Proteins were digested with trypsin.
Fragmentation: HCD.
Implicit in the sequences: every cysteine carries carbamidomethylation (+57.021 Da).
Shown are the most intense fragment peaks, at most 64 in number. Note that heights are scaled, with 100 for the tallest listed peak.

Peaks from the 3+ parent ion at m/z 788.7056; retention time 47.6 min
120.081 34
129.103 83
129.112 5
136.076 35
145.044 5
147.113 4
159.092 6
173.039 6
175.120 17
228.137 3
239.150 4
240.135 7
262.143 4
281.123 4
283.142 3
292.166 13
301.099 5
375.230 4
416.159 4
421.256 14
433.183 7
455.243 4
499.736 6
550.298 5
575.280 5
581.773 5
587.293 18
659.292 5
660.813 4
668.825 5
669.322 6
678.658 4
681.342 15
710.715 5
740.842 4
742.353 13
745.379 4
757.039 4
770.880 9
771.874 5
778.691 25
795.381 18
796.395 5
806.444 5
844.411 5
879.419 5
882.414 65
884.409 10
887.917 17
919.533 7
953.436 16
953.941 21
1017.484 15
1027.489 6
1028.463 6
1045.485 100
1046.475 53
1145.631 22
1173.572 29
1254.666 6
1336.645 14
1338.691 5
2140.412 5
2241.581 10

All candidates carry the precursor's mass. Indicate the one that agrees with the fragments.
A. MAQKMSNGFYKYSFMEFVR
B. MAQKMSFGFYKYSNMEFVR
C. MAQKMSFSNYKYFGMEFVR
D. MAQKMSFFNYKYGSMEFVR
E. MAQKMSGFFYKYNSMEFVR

B fits best.

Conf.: confident
Annotation:
120.081	Imm-F
129.112	Imm-R
136.076	Imm-Y
175.120	y1+
292.166	int(YK)
421.256	y3+
550.298	y4+
587.293	y9++
659.292	b6-H2O+
668.825	y10++
669.322	y10++ isotope
678.658	y16+++
681.342	y5+
742.353	y11++
770.880	y12++
795.381	y6+
844.411	y13++
879.419	y14-NH3++
882.414	y7+
887.917	y14++
953.436	y15++
953.941	y15++ isotope
1017.484	y16++
1028.463	b9+
1045.485	y8+
1173.572	y9+
1336.645	y10+